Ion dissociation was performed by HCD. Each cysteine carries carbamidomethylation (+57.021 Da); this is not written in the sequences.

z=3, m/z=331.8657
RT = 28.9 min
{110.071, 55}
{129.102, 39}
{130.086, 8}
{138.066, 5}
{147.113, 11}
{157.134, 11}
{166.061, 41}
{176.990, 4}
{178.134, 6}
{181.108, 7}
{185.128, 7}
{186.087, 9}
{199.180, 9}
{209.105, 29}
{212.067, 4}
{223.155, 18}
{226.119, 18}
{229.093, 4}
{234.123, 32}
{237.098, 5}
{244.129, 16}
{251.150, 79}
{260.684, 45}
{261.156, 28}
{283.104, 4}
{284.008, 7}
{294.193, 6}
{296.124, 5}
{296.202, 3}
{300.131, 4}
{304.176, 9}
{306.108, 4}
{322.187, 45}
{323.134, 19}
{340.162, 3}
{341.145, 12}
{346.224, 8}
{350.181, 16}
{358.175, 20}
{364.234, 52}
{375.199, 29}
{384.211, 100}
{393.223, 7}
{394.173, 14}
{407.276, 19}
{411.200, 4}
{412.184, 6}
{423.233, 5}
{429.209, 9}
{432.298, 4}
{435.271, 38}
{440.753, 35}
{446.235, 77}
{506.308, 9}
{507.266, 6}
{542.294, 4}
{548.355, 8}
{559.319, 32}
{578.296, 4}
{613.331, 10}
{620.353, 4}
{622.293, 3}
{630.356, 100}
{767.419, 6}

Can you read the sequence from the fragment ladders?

The 3+ precursor at m/z 331.8657 corresponds to a neutral mass of 992.575 Da.

y series, read from the C-terminus, starting from water plus a proton (19.018):
y1 147.113: +128.095 = K
y2 261.156: +114.043 = N
y3 375.199: +114.043 = N
y4 446.235: +71.036 = A
y5 559.319: +113.084 = L/I
y6 630.356: +71.037 = A
y7 767.419: +137.063 = H
The gap from the last y ion to the whole peptide (MH+) is 226.16, which corresponds to tentatively L/I + L/I

b-ion ladder, read starting at the N-terminus, from a single proton (1.007):
b ion 364.234: +363.227 = an unassigned stretch
b ion 435.271: +71.037 = A
b ion 548.355: +113.084 = L/I

Result: (226.16 Da)HALANNK, incomplete where a mass is shown. Any L could be I.

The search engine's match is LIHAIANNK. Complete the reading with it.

226.16: LI, 226.168 by calculation
The peptide's calculated mass is 992.577 Da.

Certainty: 99%
Labelled peaks: 110.07 [immonium H], 129.10 [y1-H2O], 130.09 [y1-NH3], 147.11 [y1], 157.13 [internal-AI-CO], 181.11 [internal-HA-CO], 185.13 [internal-AI], 186.09 [internal-AN], 199.18 [a2], 209.11 [internal-HA], 223.16 [internal-IH-CO], 229.09 [internal-NN], 244.13 [y2-NH3], 251.15 [internal-IH], 261.16 [y2], 300.13 [internal-ANN], 322.19 [internal-IHA], 346.22 [b3-H2O], 358.18 [y3-NH3], 364.23 [b3], 375.20 [y3], 384.21 [y7++], 393.22 [internal-HAIA], 407.28 [a4], 429.21 [y4-NH3], 435.27 [b4], 440.75 [y8++], 446.24 [y4], 542.29 [y5-NH3], 548.36 [b5], 559.32 [y5], 613.33 [y6-NH3], 630.36 [y6], 767.42 [y7]